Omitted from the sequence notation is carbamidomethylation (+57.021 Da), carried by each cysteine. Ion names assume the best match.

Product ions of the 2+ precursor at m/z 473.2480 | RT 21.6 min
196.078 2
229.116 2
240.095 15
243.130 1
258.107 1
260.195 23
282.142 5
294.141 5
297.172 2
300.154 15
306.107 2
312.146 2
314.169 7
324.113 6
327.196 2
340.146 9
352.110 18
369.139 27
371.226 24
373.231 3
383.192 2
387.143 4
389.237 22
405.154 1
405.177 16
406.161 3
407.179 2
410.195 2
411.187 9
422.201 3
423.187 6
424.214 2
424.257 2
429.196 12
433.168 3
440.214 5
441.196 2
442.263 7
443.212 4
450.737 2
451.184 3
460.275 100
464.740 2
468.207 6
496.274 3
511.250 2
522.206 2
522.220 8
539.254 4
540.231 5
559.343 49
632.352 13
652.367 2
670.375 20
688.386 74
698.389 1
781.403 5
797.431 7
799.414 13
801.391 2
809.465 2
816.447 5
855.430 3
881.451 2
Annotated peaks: y2 (260.195) | y3 (389.237) | y4 (460.275) | y5 (559.343) | y6 (688.386) | y7 (816.447) | b2 (258.107) | y3-H2O (371.226) | y4-H2O (442.263) | y6-H2O (670.375) | y7-NH3 (799.414) | b2-H2O (240.095) | b3-H2O (369.139) | b4-H2O (468.207) | b5-NH3 (540.231) | int(EV) (229.116) | int(EVA-H2O) (282.142) | int(EVA) (300.154) | int(AEL) (314.169) | int(EVAE) (429.196)
Peptide call: EQEVAELK
Estimated confidence: high, 99%
Alternatives: none found
Modified residues: none | Molecular formula: C40H68N10O16 | Theoretical neutral mass: 944.4815 Da | Explained intensity: 71% | Backbone bonds with an ion: 6 of 7 | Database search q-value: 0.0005 | Residues whose order the peaks leave open: L7-K8

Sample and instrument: Source organism: Homo sapiens. Recorded for this sample: strain: FreeStyle 293-F; material: cells; treatment: glucagon (1-29); dose: 1 µM; time: 10 min. Digestion of the proteins employed trypsin.